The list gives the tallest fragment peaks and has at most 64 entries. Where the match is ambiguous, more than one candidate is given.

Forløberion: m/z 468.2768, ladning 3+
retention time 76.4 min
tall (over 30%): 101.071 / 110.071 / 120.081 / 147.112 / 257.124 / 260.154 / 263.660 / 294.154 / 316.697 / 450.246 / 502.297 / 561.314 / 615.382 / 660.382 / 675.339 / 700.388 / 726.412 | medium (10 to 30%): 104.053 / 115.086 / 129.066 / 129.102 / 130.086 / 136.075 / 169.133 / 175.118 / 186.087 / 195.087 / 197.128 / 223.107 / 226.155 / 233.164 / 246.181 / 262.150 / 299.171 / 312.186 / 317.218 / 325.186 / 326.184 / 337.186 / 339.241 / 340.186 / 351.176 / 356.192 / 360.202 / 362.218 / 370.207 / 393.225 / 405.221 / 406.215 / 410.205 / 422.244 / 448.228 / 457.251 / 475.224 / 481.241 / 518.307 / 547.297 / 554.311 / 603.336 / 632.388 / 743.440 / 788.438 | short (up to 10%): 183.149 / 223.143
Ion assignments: 147.112 y1; 246.181 y2; 317.218 y3; 223.143 y4++; 502.297 y5; 615.382 y6; 743.440 y7; 294.154 b3; 393.225 b4; 450.246 b5; 547.297 b6; 660.382 b7; 788.438 b8; 130.086 y1-NH3; 726.412 y7-NH3; 129.102 a2; 632.388 a7; 257.124 internal GQA; 299.171 internal QIG; 351.176 internal GHVG; 356.192 internal GQAV; 370.207 internal IGQA; 101.071 Q immonium; 110.071 H immonium
Leading candidate: VGHVGPLQIGQAVK
Match probability: 0.99
Other possibilities: -
Modified residues: none
Elemental formula: C63H107N19O17
Matched intensity: 46%
Cleavages seen: 11 of 13
Observed mass: 1401.809 Da

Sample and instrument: The biological material was derived from Mus musculus. Sample conditions: strain: Pkd1 flox/flox; Pax8rtTA; TetOCre; material: primary kidney cell culture; extract: anti-Anks3 immunoprecipitate, 75 kDa gel band. The proteins were cleaved with trypsin. MS used: Q Exactive Plus.